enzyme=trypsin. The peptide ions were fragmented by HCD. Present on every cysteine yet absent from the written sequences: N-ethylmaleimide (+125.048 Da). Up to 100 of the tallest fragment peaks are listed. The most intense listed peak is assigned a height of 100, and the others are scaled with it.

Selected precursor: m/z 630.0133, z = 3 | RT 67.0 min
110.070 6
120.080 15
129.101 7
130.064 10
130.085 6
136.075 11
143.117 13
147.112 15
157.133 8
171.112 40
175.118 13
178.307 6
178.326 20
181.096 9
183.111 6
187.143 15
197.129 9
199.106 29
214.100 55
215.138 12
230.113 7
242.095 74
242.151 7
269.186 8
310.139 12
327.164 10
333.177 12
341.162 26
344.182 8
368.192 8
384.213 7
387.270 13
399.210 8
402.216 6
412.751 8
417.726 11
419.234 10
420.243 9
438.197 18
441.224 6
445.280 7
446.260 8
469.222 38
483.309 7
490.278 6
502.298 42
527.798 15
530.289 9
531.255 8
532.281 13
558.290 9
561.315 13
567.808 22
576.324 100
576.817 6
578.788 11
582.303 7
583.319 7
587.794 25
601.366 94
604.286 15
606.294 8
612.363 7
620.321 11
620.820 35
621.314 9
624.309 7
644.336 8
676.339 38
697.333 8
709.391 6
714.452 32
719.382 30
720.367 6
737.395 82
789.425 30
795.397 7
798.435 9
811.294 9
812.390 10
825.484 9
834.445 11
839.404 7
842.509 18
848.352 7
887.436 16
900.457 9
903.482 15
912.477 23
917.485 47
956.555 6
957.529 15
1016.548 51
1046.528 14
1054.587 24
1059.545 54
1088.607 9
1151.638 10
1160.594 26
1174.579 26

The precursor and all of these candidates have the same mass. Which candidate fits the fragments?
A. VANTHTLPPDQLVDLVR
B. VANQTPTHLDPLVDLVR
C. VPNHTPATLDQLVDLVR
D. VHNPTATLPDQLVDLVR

Result: A, VANTHTLPPDQLVDLVR.

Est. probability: 99%
Fragment assignments: 110.070: imm(H) | 143.117: a2 | 171.112: b2 | 175.118: y1 | 187.143: internal-TL-CO | 197.129: internal-TL-H2O | 215.138: internal-TL | 242.151: internal-QL | 310.139: internal-PPD | 368.192: b4-H2O | 387.270: y3 | 412.751: y7-H2O++ | 417.726: b8++ | 438.197: internal-PPDQ | 502.298: y4 | 527.798: y9++ | 567.808: y10-NH3++ | 576.324: y10++ | 578.788: b11-H2O++ | 587.794: b11++ | 601.366: y5 | 606.294: b6-H2O | 624.309: b6 | 644.336: b12++ | 714.452: y6 | 719.382: b7-H2O | 720.367: b7-NH3 | 737.395: b7 | 825.484: y7-NH3 | 834.445: b8 | 842.509: y7 | 957.529: y8 | 1046.528: b10 | 1054.587: y9 | 1151.638: y10 | 1174.579: b11